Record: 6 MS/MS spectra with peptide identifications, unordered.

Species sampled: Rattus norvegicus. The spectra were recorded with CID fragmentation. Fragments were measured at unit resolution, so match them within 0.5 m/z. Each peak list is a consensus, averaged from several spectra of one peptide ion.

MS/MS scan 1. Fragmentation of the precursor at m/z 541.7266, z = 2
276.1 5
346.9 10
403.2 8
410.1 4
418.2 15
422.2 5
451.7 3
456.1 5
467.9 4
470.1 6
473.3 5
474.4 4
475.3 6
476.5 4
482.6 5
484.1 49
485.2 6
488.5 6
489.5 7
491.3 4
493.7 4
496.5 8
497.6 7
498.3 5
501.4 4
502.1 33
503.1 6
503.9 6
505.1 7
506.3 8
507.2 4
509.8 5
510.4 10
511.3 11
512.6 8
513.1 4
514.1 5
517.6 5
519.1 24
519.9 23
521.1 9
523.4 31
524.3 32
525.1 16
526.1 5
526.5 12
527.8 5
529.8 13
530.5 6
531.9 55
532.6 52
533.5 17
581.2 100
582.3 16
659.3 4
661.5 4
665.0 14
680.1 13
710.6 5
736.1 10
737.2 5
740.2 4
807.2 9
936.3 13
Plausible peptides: {"C(pyrocam)GDSVYAAEK": "confident, 99%"}
Bonds covered: 6 of 9; From protein: Cysteine and glycine-rich protein 2 (Csrp2, Q62908); Species: Rattus norvegicus; Stretches of unproven order: C1-S4
Labelled peaks: 276.1 is y2; 346.9 is y3; 418.2 is y4; 581.2 is y5; 680.1 is y6; 403.2 is b4; 502.1 is b5; 665.0 is b6; 736.1 is b7; 807.2 is b8; 936.3 is b9; 484.1 is b5-H2O; 532.6 is precursor-H2O^2; 485.2 is b5-H2O 13C; 503.1 is b5 13C; 582.3 is y5 13C; 737.2 is b7 13C

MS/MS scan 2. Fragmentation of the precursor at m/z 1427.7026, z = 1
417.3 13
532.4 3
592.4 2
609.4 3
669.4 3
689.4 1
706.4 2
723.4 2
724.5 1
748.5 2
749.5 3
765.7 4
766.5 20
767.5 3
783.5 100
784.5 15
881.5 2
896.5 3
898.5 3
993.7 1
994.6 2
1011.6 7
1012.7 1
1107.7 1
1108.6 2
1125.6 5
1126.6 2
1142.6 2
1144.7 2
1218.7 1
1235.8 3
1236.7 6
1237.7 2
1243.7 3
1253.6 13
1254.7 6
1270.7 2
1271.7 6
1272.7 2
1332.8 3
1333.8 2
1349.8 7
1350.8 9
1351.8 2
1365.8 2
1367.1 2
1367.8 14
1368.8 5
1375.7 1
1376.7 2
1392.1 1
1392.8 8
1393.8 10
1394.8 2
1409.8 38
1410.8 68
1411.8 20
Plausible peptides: {"ALVFVDNHDNQR": "confident, 99%"}
Bonds covered: 7 of 11; From protein: Pancreatic alpha-amylase (Amy2, P00689); Species: Rattus norvegicus; Stretches of unproven order: A1-L2, V3-V5, N7-H8
Labelled peaks: 417.3 is y3; 783.5 is y6; 898.5 is y7; 1243.7 is y10; 896.5 is b8; 1011.6 is b9; 1125.6 is b10; 1253.6 is b11; 1409.8 is precursor-H2O; 1410.8 is precursor-NH3; 784.5 is y6 13C; 1012.7 is b9 13C; 1254.7 is b11 13C

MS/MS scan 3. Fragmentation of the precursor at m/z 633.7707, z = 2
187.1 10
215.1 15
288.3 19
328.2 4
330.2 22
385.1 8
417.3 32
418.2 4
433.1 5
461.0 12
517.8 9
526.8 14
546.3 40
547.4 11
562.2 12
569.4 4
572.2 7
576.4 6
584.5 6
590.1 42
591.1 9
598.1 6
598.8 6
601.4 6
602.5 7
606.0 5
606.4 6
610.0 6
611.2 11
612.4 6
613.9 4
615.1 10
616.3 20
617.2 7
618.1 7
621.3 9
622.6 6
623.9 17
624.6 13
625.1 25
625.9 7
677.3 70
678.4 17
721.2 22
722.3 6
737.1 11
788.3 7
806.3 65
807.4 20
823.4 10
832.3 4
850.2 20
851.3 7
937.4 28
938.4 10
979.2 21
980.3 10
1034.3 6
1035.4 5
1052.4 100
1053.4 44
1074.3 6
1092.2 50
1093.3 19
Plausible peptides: {"DVDMEMEEIR": "confident, 99%"}
Bonds covered: 9 of 9; From protein: Solute carrier family 2, facilitated glucose transporter member 5 (Slc2a5, P43427); Species: Rattus norvegicus; Stretches of unproven order: none
Labelled peaks: 288.3 is y2; 417.3 is y3; 546.3 is y4; 677.3 is y5; 806.3 is y6; 937.4 is y7; 1052.4 is y8; 526.8 is y8^2; 576.4 is y9^2; 215.1 is b2; 330.2 is b3; 461.0 is b4; 590.1 is b5; 721.2 is b6; 850.2 is b7; 979.2 is b8; 1092.2 is b9; 788.3 is y6-H2O; 1034.3 is y8-H2O; 517.8 is y8-H2O^2; 572.2 is b5-H2O; 832.3 is b7-H2O; 1074.3 is b9-H2O; 187.1 is a2; 433.1 is a4; 562.2 is a5; 624.6 is precursor-H2O^2; 418.2 is y3 13C; 547.4 is y4 13C; 591.1 is b5 13C; 678.4 is y5 13C; 722.3 is b6 13C; 807.4 is y6 13C; 851.3 is b7 13C; 938.4 is y7 13C; 980.3 is b8 13C; 1053.4 is y8 13C; 1093.3 is b9 13C

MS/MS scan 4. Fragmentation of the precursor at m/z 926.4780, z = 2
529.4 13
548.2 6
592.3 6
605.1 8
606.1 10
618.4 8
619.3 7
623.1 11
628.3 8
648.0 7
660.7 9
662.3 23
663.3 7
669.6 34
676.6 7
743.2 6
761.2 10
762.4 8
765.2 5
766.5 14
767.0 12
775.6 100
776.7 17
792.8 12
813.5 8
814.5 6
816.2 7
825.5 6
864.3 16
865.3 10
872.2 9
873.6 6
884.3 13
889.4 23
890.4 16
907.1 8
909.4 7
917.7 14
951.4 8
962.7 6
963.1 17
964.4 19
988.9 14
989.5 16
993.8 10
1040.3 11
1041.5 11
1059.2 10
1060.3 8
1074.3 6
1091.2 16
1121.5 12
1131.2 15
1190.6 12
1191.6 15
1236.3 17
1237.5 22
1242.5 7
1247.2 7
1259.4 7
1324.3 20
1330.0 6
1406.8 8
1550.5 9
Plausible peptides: {"AGVAFFEAAVQVGTEDLK": "probable, 90%"}
Bonds covered: 7 of 17; From protein: G-protein-signaling modulator 1 (Gpsm1, Q9R080); Species: Rattus norvegicus; Stretches of unproven order: A1-F5, E7-A9, T14-K18
Labelled peaks: 605.1 is y5; 662.3 is y6; 761.2 is y7; 889.4 is y8; 1259.4 is y12; 1406.8 is y13; 864.3 is b9; 1190.6 is b12; 743.2 is y7-H2O; 1041.5 is y10-H2O; 1242.5 is y12-NH3; 775.6 is b8-H2O; 765.2 is a8; 917.7 is precursor-H2O^2; 663.3 is y6 13C; 776.7 is b8-H2O 13C; 865.3 is b9 13C; 890.4 is y8 13C

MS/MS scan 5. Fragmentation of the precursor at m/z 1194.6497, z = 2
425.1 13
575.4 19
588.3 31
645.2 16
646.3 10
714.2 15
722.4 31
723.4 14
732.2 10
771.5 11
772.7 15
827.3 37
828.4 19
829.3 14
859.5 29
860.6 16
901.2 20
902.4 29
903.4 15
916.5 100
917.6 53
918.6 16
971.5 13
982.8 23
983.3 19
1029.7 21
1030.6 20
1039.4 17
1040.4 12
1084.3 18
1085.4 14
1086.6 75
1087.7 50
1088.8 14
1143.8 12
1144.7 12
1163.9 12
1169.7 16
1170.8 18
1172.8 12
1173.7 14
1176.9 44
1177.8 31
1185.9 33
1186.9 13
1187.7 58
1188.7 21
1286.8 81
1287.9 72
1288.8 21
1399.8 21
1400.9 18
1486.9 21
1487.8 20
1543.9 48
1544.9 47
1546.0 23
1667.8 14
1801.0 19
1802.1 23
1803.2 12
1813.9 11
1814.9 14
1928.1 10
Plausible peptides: {"E(pyro)SILYGSLGSIVTGLGHFLVTSR": "confident, 99%"}
Bonds covered: 14 of 22; Stretches of unproven order: E1-L4, S7-L8, L19-R23
Labelled peaks: 575.4 is y5; 722.4 is y6; 859.5 is y7; 916.5 is y8; 1029.7 is y9; 1086.6 is y10; 1187.7 is y11; 1286.8 is y12; 1399.8 is y13; 1486.9 is y14; 1543.9 is y15; 772.7 is y15^2; 1801.0 is y18; 901.2 is y18^2; 982.8 is y19^2; 425.1 is b4; 588.3 is b5; 645.2 is b6; 902.4 is b9; 1813.9 is b18; 1169.7 is y11-H2O; 971.5 is b10-H2O; 1173.7 is a12; 1185.9 is precursor-H2O^2; 723.4 is y6 13C; 860.6 is y7 13C; 903.4 is b9 13C; 917.6 is y8 13C; 1087.7 is y10 13C; 1188.7 is y11 13C; 1287.9 is y12 13C; 1400.9 is y13 13C; 1487.8 is y14 13C; 1544.9 is y15 13C; 1802.1 is y18 13C; 1814.9 is b18 13C

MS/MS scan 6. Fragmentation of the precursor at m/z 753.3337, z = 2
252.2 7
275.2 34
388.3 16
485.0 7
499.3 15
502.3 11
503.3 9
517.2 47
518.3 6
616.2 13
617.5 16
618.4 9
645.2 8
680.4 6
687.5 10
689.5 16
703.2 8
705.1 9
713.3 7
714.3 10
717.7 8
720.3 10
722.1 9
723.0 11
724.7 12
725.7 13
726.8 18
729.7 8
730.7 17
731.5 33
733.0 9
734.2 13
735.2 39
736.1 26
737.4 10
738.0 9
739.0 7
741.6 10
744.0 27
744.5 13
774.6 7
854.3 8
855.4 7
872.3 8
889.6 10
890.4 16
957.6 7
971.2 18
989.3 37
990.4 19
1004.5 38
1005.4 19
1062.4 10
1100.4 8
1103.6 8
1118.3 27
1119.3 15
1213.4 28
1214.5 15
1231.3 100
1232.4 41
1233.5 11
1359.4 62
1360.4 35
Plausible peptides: {"EEEEQEDVNEKK": "confident, 99%"}
Bonds covered: 6 of 11; Stretches of unproven order: E6-D7, V8-E10
Labelled peaks: 275.2 is y2; 617.5 is y5; 989.3 is y8; 1118.3 is y9; 388.3 is b3; 517.2 is b4; 645.2 is b5; 1231.3 is b10; 1359.4 is b11; 714.3 is y6-H2O; 1100.4 is y9-H2O; 872.3 is b7-NH3; 971.2 is b8-NH3; 1213.4 is b10-H2O; 744.5 is precursor-H2O^2; 990.4 is y8 13C; 1119.3 is y9 13C; 1214.5 is b10-H2O 13C; 1232.4 is b10 13C; 1360.4 is b11 13C